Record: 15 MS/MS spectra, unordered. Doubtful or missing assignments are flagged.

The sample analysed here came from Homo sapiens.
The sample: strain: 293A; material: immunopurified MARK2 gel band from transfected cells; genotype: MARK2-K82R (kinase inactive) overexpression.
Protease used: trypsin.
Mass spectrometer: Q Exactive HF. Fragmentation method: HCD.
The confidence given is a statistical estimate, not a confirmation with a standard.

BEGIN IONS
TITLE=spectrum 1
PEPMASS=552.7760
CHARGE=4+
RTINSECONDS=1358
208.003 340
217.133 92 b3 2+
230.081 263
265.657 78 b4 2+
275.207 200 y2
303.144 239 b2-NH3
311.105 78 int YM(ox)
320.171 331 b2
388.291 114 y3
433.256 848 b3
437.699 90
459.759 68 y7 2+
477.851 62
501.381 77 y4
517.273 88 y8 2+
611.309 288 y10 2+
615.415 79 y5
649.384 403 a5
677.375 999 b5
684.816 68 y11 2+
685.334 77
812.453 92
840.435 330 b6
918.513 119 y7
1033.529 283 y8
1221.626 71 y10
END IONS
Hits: {"YRIPFYM(ox)STDC(cam)E(me)NLLKK": "85%"}
Error: -0.3 ppm

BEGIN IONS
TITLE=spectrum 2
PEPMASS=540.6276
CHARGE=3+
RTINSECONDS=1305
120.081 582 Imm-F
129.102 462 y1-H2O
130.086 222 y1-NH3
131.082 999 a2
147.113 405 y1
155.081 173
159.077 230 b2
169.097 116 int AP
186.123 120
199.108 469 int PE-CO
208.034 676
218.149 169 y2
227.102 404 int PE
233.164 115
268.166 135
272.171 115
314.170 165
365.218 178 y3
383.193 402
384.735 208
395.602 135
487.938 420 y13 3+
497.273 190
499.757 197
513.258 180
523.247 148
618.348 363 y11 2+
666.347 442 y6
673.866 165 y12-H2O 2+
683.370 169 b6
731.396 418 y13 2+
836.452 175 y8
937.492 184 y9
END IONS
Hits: {"SAPELK(cam)TGISDVFAK": "65%", "SAPE(cam)LKTGISDVFAK": "5%"}
Same sequence; the site is what is uncertain.

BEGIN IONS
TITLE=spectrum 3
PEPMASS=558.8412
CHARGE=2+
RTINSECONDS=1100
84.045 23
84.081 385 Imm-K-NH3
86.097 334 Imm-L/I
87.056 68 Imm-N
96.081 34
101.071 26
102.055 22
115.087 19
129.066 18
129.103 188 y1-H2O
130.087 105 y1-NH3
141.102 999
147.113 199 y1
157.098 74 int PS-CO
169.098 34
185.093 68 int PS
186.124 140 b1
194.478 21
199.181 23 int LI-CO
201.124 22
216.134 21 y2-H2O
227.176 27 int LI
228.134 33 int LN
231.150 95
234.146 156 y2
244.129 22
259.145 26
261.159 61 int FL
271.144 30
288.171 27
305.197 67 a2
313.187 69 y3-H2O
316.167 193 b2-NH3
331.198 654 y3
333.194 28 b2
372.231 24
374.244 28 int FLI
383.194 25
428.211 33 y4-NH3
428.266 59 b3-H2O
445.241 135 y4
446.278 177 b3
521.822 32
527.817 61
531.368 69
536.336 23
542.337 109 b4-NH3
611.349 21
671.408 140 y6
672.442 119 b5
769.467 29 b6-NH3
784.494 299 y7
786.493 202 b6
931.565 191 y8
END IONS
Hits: {"(cam)-KFLILNPSK": "55%", "K(cam)FLILNPSK": "35%"}
Same sequence; the site is what is uncertain.
From protein: Serine/threonine-protein kinase MARK2 (MARK2, Q7KZI7)

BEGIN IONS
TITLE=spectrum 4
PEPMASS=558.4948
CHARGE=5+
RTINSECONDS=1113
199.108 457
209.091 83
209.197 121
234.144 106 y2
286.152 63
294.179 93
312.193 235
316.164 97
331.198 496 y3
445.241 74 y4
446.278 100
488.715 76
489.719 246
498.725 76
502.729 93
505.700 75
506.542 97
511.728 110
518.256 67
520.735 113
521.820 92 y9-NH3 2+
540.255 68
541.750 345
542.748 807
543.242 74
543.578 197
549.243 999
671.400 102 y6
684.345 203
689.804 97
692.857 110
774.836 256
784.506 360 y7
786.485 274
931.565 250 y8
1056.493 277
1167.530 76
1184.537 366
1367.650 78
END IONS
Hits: {"IPFYM(ox)STDC(cam)ENLLKKFLILNPSK via the M+1 peak": "90%"}
From protein: Serine/threonine-protein kinase MARK2 (MARK2, Q7KZI7)

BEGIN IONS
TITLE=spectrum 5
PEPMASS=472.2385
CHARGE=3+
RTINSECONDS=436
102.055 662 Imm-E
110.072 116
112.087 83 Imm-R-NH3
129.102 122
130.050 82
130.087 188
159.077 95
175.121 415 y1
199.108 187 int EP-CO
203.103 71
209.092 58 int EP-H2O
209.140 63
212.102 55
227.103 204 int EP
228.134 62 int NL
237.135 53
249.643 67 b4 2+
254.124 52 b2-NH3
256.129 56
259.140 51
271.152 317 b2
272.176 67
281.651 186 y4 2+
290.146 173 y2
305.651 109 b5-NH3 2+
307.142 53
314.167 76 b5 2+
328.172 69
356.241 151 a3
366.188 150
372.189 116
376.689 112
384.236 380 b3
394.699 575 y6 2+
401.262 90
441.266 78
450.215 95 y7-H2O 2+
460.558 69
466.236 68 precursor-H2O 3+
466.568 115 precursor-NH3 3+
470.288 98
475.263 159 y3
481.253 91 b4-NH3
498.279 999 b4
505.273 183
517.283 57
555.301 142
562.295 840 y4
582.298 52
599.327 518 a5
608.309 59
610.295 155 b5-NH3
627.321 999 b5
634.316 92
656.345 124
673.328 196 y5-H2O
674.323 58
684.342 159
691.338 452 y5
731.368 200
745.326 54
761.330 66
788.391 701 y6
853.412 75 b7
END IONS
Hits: {"RNLNEPESK(cam)DR": "70%"}

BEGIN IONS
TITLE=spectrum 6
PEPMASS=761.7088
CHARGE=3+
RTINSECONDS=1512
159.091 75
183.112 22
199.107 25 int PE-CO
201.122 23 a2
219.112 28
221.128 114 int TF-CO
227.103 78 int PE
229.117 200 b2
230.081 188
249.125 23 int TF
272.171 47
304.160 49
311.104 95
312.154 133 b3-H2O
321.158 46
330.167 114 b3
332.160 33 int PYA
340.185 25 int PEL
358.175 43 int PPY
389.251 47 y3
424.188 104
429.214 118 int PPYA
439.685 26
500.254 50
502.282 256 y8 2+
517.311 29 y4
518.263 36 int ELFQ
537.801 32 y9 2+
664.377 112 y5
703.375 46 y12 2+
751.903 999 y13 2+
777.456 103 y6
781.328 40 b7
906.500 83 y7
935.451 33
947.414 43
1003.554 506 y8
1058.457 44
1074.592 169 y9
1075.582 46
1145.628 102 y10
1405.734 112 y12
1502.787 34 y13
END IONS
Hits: {"LDTFC(cam)GSPPYAAPELFQGK(cam)K": "70%", "LDTFC(cam)GSPPYAAPELFQGKK(cam)": "5%"}
Same sequence; the site is what is uncertain.

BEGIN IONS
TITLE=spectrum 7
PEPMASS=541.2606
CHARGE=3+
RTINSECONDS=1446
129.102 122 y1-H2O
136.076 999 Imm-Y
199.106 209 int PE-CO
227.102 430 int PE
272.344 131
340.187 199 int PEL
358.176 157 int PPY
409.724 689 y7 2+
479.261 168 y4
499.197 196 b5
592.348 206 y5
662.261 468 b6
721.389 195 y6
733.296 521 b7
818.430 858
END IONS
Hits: {"C(cam)GSPPYAAPELFQGK": "99%"}
Error: -0.4 ppm

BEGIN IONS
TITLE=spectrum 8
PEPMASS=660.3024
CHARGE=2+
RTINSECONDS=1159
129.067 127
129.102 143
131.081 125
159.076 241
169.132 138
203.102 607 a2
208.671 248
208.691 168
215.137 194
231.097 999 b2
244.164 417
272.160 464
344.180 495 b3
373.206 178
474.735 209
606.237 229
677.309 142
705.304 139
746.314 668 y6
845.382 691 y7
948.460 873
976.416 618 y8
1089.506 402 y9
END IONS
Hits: {"TELMVSM(diox)GYTR": "35%"}

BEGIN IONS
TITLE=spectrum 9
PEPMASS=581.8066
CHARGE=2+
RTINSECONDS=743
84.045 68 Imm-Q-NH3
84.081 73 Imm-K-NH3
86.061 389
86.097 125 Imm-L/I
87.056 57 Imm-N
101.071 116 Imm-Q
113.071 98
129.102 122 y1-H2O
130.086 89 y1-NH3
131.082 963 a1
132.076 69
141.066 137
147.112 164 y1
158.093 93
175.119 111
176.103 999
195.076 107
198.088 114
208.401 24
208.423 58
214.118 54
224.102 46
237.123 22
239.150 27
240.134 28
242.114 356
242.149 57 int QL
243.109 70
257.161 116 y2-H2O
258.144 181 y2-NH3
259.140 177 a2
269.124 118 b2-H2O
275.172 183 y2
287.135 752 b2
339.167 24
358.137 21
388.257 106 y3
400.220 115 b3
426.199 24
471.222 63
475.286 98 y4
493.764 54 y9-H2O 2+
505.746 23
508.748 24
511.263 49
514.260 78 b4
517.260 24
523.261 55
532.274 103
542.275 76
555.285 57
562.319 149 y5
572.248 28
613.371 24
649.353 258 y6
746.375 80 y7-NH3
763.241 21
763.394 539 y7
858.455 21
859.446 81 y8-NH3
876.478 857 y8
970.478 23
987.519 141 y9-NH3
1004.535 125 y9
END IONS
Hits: {"(cam)-TQLNSSSLQK": "85%"}
Error: -0.3 ppm
From protein: Serine/threonine-protein kinase MARK2 (MARK2, Q7KZI7)

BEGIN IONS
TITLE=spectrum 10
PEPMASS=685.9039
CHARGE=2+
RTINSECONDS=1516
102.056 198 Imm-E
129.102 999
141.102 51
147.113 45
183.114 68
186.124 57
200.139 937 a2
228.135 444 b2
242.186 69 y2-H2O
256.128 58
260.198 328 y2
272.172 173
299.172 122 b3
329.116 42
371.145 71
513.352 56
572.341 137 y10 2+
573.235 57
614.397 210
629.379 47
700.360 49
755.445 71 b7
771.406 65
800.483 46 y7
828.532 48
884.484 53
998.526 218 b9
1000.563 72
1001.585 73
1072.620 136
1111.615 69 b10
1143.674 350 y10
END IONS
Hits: {"NIASK(cam)IANELKL": "70%"}

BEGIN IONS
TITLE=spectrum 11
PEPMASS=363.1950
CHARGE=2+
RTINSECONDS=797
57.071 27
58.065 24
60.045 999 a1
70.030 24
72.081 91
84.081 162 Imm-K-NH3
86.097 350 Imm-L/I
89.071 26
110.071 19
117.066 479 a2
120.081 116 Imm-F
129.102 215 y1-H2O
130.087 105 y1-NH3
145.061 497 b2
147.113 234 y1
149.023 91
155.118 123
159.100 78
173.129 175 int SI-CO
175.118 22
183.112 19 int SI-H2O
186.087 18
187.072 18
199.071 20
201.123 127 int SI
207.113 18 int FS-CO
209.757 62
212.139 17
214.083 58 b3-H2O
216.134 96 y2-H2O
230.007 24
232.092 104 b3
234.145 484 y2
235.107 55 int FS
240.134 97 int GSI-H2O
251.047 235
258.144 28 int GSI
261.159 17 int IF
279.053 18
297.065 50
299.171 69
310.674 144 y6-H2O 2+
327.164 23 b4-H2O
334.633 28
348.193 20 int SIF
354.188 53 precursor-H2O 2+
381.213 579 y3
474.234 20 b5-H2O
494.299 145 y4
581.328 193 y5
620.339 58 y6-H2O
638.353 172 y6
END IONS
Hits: {"SGSIFSK": "99%"}
Error: -0.1 ppm
From protein: Serine/threonine-protein kinase MARK2 (MARK2, Q7KZI7)

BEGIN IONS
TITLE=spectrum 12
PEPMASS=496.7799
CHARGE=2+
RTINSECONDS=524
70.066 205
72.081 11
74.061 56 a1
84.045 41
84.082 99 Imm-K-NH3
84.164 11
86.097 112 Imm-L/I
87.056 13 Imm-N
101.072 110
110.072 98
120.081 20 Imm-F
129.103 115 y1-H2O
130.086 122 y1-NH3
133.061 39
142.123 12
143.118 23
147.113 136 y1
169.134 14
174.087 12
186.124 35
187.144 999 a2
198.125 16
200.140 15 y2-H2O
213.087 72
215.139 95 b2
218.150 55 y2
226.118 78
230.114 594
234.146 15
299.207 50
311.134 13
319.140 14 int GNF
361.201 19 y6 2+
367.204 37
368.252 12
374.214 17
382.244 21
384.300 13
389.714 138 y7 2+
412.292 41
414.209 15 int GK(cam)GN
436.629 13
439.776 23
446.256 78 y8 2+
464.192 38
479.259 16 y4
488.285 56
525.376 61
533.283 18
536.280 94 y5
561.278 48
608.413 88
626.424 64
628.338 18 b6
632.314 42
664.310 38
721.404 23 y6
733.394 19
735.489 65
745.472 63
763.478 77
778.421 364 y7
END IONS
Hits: {"TIGK(cam)GNFAK": "90%"}
Error: +0.2 ppm

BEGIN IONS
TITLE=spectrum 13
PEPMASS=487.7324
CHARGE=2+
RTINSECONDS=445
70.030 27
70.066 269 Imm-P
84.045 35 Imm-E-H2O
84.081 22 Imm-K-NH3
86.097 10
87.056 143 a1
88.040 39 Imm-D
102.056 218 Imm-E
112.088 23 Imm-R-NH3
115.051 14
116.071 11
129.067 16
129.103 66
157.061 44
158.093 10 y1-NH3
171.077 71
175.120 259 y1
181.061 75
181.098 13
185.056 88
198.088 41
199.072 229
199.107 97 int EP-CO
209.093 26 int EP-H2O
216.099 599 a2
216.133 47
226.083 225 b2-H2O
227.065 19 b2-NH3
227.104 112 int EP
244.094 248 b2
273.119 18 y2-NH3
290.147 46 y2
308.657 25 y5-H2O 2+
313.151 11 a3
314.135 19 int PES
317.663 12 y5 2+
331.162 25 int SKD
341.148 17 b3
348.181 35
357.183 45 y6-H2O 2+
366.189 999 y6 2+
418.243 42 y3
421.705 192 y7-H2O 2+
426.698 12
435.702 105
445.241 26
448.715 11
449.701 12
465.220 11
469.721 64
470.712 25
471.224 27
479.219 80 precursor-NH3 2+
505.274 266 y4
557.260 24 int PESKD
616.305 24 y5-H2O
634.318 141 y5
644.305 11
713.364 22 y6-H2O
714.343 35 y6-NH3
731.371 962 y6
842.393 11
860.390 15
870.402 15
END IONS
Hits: {"NEPESKDR": "99%"}
Error: +3.9 ppm
From protein: Serine/threonine-protein kinase MARK2 (MARK2, Q7KZI7)

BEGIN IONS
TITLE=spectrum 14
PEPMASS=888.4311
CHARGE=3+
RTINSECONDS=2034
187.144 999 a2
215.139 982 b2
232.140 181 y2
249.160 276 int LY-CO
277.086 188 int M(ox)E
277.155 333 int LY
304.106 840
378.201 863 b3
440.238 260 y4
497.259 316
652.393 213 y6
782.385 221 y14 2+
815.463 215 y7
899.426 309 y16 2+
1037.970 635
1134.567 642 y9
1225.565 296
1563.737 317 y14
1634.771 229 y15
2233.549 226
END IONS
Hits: {"TLYLVM(ox)EYASGGEVFD(cam)YLVAHGR": "40%"}

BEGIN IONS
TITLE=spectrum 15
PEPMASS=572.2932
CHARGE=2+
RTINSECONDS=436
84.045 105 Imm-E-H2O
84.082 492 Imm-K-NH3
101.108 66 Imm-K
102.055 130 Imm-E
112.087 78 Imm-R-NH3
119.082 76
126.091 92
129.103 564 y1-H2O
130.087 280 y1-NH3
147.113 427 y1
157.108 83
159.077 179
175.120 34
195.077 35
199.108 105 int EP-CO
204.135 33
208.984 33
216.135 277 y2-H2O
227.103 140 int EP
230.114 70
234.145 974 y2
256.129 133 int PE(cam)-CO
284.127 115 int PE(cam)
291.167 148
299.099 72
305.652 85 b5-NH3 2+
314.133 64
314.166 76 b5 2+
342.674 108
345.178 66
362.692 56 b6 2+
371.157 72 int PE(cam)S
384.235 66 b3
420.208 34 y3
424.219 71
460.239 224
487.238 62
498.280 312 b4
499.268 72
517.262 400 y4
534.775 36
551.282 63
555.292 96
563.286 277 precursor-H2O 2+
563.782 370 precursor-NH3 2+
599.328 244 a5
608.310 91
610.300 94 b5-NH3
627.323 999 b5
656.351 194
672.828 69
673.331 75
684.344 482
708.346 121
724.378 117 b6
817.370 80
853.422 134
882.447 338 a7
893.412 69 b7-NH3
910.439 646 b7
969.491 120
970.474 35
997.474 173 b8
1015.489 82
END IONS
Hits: {"RNLNEPE(cam)SK": "75%"}